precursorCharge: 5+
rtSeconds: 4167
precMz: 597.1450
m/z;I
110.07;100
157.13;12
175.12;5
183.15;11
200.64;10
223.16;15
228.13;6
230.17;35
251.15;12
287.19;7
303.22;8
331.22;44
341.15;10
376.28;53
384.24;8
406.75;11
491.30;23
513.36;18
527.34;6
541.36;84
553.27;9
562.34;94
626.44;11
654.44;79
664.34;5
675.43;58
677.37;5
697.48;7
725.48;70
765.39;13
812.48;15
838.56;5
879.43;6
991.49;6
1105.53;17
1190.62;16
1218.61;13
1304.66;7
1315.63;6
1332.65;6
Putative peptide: [TMT6plex]-TPILAINPIDRPGEPENLHIADK[TMT6plex] 99%
Mass error: +4.5 ppm
Matched intensity: 82%
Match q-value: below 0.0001
Source protein: Titin (Ttn, A2ASS6)
Order taken from the database: P2-I3, P8-L18
Fragment matches:
| m/z | ion |
|---|---|
| 110.07 | H immonium |
| 562.34 | y3 |
| 541.36 | b3 |
| 654.44 | b4 |
| 725.48 | b5 |
| 675.43 | y4 |
| 376.28 | y1 |
| 331.22 | b1 |
| 230.17 | tag ion |
| 491.30 | y2 |
| 513.36 | a3 |
| 223.16 | LH-CO internal |
| 812.48 | y5 |
| 251.15 | LH internal |
| 626.44 | a4 |
| 406.75 | y5 2+ |
| 341.15 | PEN internal |
| 303.22 | a1 |
| 697.48 | a5 |
| 228.13 | IN internal |
| 677.37 | y16 3+ |
| 838.56 | b6 |

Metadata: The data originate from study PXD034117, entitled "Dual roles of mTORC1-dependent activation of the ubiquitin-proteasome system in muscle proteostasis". The sample was prepared from Mus musculus. Conditions of this sample: material: skeletal muscle. Proteolytic enzyme: trypsin. Mass spectrometer: Q Exactive HF.